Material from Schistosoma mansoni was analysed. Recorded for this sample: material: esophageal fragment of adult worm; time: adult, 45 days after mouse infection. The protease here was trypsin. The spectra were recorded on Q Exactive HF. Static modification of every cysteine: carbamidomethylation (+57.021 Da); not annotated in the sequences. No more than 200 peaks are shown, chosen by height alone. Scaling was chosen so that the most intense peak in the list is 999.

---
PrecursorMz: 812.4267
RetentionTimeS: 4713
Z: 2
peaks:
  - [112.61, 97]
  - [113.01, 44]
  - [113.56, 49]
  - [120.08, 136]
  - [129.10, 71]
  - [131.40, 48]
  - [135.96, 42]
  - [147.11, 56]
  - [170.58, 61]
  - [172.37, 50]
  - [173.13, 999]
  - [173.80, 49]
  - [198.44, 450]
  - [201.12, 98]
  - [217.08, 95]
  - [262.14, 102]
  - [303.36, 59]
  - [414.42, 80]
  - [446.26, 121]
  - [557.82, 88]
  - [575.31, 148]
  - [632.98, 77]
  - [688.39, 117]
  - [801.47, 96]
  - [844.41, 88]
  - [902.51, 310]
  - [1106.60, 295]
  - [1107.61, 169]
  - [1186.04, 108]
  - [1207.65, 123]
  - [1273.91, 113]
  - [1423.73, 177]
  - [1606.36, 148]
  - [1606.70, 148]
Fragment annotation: y1 (147.11) | y2 (262.14) | y4 (446.26) | y5 (575.31) | y6 (688.39) | y7 (801.47) | y8 (902.51) | y10 (1106.60) | y11 (1207.65) | y13 (1423.73) | b2 (201.12) | y1-H2O (129.10) | a2 (173.13) | internal TD (217.08) | F immonium (120.08)
Putative IDs:
1. TVTDTGFTLLEALDK (0.99)
Mass error: -0.9 ppm | Cleavages seen: 10 of 14 | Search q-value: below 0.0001 | Residues whose order the peaks leave open: T1-V2, T3-D4, G6-F7, A12-L13